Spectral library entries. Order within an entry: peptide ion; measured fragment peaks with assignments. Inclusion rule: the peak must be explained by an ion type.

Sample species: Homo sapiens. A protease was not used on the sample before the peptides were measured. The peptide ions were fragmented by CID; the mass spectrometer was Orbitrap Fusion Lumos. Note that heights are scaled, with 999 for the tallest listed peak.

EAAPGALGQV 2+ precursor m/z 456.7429
641.361,999 <y7>
416.250,476 <y4>
497.235,450 <b6>
610.319,271 <b7>
272.124,239 <b3>
795.398,175 <b9>
303.166,153 <y3>
592.313,148 <b7-H2O>
479.224,139 <b6-H2O>
226.118,99 <int(APG)>
254.113,94 <b3-H2O>
186.087,40 <int(GQ)>
624.334,36 <y7-NH3>
408.188,35 <b5-H2O>
201.087,29 <b2>
667.342,26 <b8>
299.171,25 <int(LGQ)>
183.076,25 <b2-H2O>
777.393,21 <b9-H2O>
How sure: 99%